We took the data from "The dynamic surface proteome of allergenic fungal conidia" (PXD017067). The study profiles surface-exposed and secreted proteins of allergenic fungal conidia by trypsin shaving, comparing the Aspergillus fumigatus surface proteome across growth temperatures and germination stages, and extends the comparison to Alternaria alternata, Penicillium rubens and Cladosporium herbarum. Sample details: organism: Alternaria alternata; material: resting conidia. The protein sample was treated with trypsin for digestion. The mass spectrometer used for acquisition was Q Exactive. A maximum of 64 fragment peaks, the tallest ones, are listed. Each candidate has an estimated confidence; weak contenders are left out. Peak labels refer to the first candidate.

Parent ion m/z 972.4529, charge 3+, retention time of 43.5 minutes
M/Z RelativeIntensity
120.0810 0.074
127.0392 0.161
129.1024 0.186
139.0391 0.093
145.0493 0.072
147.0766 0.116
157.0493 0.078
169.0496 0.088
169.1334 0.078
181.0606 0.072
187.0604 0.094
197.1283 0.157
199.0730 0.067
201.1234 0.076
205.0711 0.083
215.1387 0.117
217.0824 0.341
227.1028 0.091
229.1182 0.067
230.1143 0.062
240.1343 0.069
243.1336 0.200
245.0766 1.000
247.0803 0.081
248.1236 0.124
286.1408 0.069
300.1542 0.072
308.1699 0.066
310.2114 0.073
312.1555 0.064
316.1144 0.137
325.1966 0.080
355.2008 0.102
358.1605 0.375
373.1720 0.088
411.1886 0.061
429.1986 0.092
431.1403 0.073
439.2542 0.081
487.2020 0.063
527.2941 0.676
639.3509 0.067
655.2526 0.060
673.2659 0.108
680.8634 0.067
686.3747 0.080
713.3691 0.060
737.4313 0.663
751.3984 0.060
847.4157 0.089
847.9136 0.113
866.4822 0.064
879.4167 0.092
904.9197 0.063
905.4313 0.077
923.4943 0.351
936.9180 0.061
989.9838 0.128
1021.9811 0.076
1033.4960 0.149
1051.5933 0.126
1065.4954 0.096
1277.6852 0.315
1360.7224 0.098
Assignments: 527.2941 y5, 737.4313 y7 +PI, 923.4943 y9 +GE, 1051.5933 y10 +K, 1277.6852 y12 +PE, 639.3509 y12^2, 879.4167 y16^2, 1021.9811 y19^2 +GID, 1065.4954 y20^2 +S, 245.0766 b2 +DE, 358.1605 b3 +I, 487.2020 b4 +E, 673.2659 b6 +DA, 1360.7224 y13-CH4SO, 847.4157 y16-CH4SO^2, 989.9838 y19-CH4SO^2, 1033.4960 y20-CH4SO^2, 655.2526 b6-H2O, 217.0824 a2, 201.1234 internal LS, 215.1387 internal EI-CO, 227.1028 internal PE, 229.1182 internal ID, 243.1336 internal EI, 286.1408 internal GID, 300.1542 internal DAL, 316.1144 internal EDA, 325.1966 internal PAR, 355.2008 internal PEK, 373.1720 internal SGID, 429.1986 internal IEDA, 847.9136 y16-CH4SO^2 13C
Rank 1: DEIEDALSGIDMSDM[Oxidation]PEKGEPIPARPS (0.45); else DEIEDALSGIDM[Oxidation]SDMPEKGEPIPARPS (0.45)
Precursor neutral mass: 2914.337 Da